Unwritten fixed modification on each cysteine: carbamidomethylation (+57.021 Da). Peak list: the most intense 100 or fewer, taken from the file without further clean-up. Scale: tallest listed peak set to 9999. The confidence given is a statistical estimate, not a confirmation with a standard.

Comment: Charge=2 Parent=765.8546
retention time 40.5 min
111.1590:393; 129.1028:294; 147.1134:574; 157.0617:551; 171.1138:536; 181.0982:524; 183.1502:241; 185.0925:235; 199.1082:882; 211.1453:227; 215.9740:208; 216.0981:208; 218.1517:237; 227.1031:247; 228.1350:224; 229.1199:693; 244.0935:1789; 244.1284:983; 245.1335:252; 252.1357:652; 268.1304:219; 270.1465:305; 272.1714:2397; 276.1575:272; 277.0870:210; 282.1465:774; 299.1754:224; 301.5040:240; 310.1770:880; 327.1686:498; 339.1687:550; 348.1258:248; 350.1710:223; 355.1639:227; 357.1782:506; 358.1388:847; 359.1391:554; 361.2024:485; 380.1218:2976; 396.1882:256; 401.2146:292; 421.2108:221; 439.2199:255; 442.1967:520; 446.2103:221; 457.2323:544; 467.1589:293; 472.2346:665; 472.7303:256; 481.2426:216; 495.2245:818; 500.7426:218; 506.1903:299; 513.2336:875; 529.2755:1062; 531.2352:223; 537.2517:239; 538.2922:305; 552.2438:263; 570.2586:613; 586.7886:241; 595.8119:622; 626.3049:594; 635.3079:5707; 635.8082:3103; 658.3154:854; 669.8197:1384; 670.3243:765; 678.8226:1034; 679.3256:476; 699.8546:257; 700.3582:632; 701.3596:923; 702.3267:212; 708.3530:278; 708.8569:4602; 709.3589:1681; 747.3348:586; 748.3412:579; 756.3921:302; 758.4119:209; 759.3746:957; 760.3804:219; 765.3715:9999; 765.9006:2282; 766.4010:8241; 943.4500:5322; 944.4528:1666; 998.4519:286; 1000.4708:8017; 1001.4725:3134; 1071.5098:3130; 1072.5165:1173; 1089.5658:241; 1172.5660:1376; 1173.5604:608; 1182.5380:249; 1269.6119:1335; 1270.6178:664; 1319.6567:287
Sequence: SSSPTAGPSTEGAEPR
How sure: 99%
Other contenders: none close
Molecular formula: C61H99N19O27
Precursor error: -0.7 ppm
Protein match: Lysine-specific demethylase 2B (KDM2B, A0A8V1A6W0)
Location: 786-801
Residues whose order the peaks leave open: P8-S9, G12-A13, P15-R16
Fragment annotation: 272.1714 y2 | 401.2146 y3 | 529.2755 y5 | 658.3154 y6 | 759.3746 y7 | 943.4500 y9 | 472.2346 y9++ | 1000.4708 y10 | 500.7426 y10++ | 1071.5098 y11 | 1172.5660 y12 | 586.7886 y12++ | 1269.6119 y13 | 635.3079 y13++ | 678.8226 y14++ | 531.2352 b6 | 626.3049 y13-H2O++ | 669.8197 y14-H2O++ | 157.0617 b2-H2O | 244.0935 b3-H2O | 442.1967 b5-H2O | 513.2336 b6-H2O | 570.2586 b7-H2O | 171.1138 internal PT-CO | 181.0982 internal PT-H2O | 185.0925 internal SP | 199.1082 internal PT | 227.1031 internal EP | 252.1357 internal PTA-H2O | 270.1465 internal PTA | 327.1686 internal PTAG | 355.1639 internal GAEP | 357.1782 internal SPTA | 635.8082 y13++ iso1 | 670.3243 y14-H2O++ iso1 | 679.3256 y14++ iso1 | 760.3804 y7 iso1 | 944.4528 y9 iso1 | 1001.4725 y10 iso1 | 1072.5165 y11 iso1 | 1173.5604 y12 iso1 | 1270.6178 y13 iso1

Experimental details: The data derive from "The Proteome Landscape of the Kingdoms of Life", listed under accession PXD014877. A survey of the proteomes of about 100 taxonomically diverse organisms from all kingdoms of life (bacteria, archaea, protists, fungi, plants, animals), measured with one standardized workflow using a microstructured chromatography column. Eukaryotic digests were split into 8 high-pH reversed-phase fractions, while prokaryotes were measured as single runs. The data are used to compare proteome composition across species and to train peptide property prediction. The sample: organism: Gallus gallus; fraction: high-pH fraction 7. Peptides were generated by digestion with trypsin. Recorded with HCD fragmentation (instrument: Q Exactive).